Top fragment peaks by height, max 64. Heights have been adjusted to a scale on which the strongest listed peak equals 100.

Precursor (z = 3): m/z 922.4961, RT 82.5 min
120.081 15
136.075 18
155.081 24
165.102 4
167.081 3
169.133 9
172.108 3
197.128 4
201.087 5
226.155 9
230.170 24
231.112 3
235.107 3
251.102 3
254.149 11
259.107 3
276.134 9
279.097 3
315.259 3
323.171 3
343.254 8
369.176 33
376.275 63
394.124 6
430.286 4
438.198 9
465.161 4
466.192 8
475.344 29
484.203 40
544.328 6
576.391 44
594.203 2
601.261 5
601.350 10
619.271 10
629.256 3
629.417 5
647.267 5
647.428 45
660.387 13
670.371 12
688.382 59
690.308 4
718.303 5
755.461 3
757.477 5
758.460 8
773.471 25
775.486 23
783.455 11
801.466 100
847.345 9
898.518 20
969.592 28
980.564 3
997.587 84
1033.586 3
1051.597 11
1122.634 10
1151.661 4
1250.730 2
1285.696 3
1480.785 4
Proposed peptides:
1) (tmt)-LSNGSLPVPGVDDYAEFQATVK(tmt): 0.99
Mods: a TMT 6/10/11-plex tag on the N-terminus and a TMT 6/10/11-plex tag on K22; Chemical formula: C119[13C]8H199N27[15N]2O39; Calculated monoisotopic mass: 2764.4689 Da; Share of listed intensity explained: 91%; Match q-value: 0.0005; Neutral mass: 2764.466 Da; Specificity: one end was not made by the enzyme; Residues whose order the peaks leave open: P9-G10, E16-F17
Assignments: 120.081 [imm. F] | 136.075 [imm. Y] | 155.081 [internal PG] | 169.133 [internal PV-CO] | 197.128 [internal PV] | 201.087 [internal AE] | 230.170 [tag ion] | 235.107 [internal YA] | 251.102 [internal DY-CO] | 254.149 [internal VPG] | 276.134 [internal FQ] | 279.097 [internal DY] | 315.259 [a1] | 343.254 [b1] | 369.176 [internal PGVD] | 376.275 [y1] | 394.124 [internal DDY] | 430.286 [b2] | 465.161 [internal DDYA] | 475.344 [y2] | 484.203 [internal PGVDD] | 544.328 [b3] | 576.391 [y3] | 601.350 [b4] | 629.417 [y4-H2O] | 647.267 [internal PGVDDY] | 647.428 [y4] | 660.387 [a5] | 670.371 [b5-H2O] | 688.382 [b5] | 757.477 [y5-H2O] | 758.460 [y5-NH3] | 773.471 [a6] | 775.486 [y5] | 783.455 [b6-H2O] | 801.466 [b6] | 898.518 [b7] | 969.592 [a8] | 980.564 [b8-NH3] | 997.587 [b8] | 1033.586 [y7-H2O] | 1051.597 [y7] | 1122.634 [y8] | 1151.661 [b10] | 1250.730 [b11] | 1285.696 [y9] | 1480.785 [b13]

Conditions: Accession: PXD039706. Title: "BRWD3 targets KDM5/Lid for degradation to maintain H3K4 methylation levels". organism=Drosophila melanogaster. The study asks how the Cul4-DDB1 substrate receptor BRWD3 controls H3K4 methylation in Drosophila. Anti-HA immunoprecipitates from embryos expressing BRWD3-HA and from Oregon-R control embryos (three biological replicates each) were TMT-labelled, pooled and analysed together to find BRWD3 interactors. Conditions of this sample: material: embryos; time: 18-24 h after egg laying; extract: anti-HA immunoprecipitation; mixed conditions: BRWD3-HA IP and Oregon-R control IP, 3 replicates each. Digest: trypsin. Instrument: Orbitrap Fusion; fragmentation: HCD.